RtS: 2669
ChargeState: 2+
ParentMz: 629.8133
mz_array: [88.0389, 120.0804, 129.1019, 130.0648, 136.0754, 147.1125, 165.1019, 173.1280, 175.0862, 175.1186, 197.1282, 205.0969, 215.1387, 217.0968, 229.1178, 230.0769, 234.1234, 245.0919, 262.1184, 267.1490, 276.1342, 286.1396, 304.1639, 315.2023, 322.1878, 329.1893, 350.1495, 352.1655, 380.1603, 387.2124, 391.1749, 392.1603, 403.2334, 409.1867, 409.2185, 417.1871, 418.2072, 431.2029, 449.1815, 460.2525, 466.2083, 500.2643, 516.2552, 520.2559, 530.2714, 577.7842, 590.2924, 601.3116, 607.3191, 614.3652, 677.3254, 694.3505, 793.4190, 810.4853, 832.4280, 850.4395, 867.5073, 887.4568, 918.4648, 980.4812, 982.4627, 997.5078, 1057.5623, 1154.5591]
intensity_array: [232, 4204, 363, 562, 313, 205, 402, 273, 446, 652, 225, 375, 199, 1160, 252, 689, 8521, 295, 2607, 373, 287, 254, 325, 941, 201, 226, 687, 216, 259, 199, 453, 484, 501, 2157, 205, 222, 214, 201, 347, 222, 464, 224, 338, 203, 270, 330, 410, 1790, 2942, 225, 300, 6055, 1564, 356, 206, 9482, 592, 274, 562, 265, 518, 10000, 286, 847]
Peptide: NFFGVSPTSFR (confident)
Modifications: none
Formula: C59H83N15O16
Precursor error: -1.7 ppm
Intensity explained: 76%
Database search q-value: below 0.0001
Residues whose order the peaks leave open: N1-F2, P7-T8
Fragment annotation: 997.51 y9; 850.44 y8; 234.12 a2; 694.35 y6; 120.08 imm F; 607.32 y5; 262.12 b2; 409.19 b3; 793.42 y7; 175.12 y1; 392.16 b3-NH3; 466.21 b4; 391.17 b3-H2O; 590.29 y5-NH3; 205.10 FG internal; 449.18 b4-NH3; 304.16 y5++; 677.33 y6-NH3; 245.09 b2-NH3; 980.48 y9-NH3; 286.14 SPT internal; 352.17 FFG internal; 832.43 y8-H2O; 409.22 y3; 322.19 y2
Likely also present: DNYGPVWIPAK (2+, m/z 630.32): 147.11 y1; 230.08 b2; 315.20 y3; 614.37 y5; 810.49 y7; 867.51 y8

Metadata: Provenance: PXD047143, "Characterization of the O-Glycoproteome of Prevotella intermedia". The sample was prepared from Prevotella intermedia ATCC 25611 = DSM 20706. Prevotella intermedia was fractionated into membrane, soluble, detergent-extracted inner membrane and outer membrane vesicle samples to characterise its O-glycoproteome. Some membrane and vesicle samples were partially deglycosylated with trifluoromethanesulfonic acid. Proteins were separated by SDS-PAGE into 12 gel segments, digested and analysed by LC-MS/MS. Conditions of this sample: strain: ATCC 25611. Protease used: trypsin. Recorded on Orbitrap Fusion Lumos.